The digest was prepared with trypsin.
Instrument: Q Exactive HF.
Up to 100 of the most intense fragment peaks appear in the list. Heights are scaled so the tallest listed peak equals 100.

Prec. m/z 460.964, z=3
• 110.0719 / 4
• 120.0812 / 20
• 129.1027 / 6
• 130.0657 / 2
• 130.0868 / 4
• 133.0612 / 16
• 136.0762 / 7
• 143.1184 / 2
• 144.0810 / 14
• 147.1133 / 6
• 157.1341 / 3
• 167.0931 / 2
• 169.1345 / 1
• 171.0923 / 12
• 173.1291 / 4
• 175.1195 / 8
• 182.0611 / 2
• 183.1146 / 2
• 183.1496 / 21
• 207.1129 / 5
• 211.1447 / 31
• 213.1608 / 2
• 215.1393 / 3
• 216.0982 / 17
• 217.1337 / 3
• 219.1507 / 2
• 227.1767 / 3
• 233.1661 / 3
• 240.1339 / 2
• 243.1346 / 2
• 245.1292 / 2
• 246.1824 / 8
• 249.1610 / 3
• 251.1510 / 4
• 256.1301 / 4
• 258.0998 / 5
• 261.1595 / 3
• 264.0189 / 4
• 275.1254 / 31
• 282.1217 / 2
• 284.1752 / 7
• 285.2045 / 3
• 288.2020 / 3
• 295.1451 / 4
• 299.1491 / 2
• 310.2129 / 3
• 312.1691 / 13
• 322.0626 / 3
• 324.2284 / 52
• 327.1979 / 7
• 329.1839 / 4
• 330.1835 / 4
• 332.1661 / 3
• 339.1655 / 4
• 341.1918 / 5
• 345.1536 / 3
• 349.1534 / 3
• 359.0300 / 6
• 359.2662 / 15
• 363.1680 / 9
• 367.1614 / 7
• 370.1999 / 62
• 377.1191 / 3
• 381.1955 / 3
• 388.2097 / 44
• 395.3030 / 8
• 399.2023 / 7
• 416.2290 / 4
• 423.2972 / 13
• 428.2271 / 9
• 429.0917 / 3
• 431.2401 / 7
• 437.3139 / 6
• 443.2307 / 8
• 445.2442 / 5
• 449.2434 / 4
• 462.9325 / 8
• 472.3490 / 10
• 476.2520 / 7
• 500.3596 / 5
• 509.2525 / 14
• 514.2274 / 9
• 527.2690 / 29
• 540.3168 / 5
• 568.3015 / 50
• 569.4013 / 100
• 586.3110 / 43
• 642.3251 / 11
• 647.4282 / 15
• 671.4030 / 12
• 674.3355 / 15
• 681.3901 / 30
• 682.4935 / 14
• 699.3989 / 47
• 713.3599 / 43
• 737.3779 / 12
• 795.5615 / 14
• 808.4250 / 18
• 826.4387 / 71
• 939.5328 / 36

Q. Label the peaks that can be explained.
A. 147.11 -> y1+ +K | 246.18 -> y2+ +V | 359.27 -> y3+ +L | 472.35 -> y4+ +L | 569.40 -> y5+ +P | 285.20 -> y5++ | 682.49 -> y6+ +L | 795.56 -> y7+ +L | 275.13 -> b2+ +HH | 388.21 -> b3+ +L | 243.13 -> b4++ +P | 586.31 -> b5+ +T | 699.40 -> b6+ +L | 129.10 -> y1-H2O+ | 130.09 -> y1-NH3+ | 370.20 -> b3-H2O+ | 568.30 -> b5-H2O+ | 681.39 -> b6-H2O+ | 341.19 -> b6-H2O++ | 671.40 -> a6+ | 324.23 -> internal-LLP | 423.30 -> internal-PLLV | 437.31 -> internal-LLPL | 110.07 -> imm(H)

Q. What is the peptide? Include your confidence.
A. HHLPTLLPLLVK [almost certain]

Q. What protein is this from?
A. HEAT repeat-containing protein (BN1205_037700, A0A0F7V611, Toxoplasma gondii), residues 397 to 408.